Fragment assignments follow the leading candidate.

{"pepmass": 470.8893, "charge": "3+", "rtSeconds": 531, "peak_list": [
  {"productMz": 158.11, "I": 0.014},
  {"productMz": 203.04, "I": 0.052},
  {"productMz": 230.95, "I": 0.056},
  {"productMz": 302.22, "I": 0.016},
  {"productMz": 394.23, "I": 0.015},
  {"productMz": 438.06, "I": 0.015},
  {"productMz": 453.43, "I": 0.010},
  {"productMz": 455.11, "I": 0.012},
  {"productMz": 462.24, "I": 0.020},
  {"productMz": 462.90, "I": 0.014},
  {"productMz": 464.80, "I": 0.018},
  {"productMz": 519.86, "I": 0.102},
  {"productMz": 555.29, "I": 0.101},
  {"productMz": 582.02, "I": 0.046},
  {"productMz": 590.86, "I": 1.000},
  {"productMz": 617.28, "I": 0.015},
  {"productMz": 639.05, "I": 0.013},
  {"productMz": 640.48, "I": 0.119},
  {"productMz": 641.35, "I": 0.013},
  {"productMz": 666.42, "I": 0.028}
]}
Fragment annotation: 519.86 y10++; 555.29 y11++; 590.86 y12++; 640.48 y13++; 230.95 b2+; 582.02 y12-H2O++; 203.04 a2+
Best match: MVAAGTSAHSDHAR
Match confidence: strong
Not ruled out: none in contention
Formula: C56H91N21O20S
Error: -0.7 ppm
Matched intensity: 88%
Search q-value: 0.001

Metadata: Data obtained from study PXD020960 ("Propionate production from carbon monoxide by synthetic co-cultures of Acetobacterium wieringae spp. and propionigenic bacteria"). Species in the dataset: Acetobacterium wieringae and Anaerotignum neopropionicum DSM 3847. enzyme=trypsin. Acquisition: CID on LTQ Orbitrap. Fragment m/z values are accurate only to about 0.5.